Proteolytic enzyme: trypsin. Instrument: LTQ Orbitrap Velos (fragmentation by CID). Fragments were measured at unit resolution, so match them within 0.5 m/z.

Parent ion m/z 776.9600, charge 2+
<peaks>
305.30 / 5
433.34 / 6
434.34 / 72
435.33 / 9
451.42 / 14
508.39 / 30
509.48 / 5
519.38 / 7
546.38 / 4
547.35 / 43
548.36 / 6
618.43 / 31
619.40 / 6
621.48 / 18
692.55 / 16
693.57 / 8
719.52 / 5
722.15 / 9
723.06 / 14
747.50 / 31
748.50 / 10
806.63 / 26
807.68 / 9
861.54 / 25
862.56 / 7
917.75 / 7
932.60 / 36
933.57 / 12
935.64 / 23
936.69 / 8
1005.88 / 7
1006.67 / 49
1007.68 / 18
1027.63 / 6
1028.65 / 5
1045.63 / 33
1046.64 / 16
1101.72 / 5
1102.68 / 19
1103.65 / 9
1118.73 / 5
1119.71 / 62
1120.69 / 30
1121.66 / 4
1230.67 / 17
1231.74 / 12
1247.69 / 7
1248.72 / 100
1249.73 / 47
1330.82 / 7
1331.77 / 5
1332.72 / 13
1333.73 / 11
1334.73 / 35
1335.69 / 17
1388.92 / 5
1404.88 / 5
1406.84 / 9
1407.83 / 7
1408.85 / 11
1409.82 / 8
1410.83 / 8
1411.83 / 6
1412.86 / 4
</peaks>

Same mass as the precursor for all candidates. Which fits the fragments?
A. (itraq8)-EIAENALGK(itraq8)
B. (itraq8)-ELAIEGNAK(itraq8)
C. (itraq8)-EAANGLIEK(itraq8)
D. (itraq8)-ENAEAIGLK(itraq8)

Choice A ((itraq8)-EIAENALGK(itraq8)).

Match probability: 0.99
Peak identities:
mz,ion
451.42,y1
508.39,y2
621.48,y3
692.55,y4
806.63,y5
935.64,y6
1006.67,y7
1119.71,y8
434.34,b1
547.35,b2
618.43,b3
747.50,b4
861.54,b5
932.60,b6
1045.63,b7
1102.68,b8
433.34,y1-H2O
917.75,y6-H2O
1101.72,y8-H2O
1027.63,b7-H2O
519.38,a2
719.52,a4
435.33,b1 isotope
509.48,y2 isotope
548.36,b2 isotope
619.40,b3 isotope
693.57,y4 isotope
748.50,b4 isotope
807.68,y5 isotope
862.56,b5 isotope
933.57,b6 isotope
936.69,y6 isotope
1007.68,y7 isotope
1046.64,b7 isotope
1103.65,b8 isotope
1120.69,y8 isotope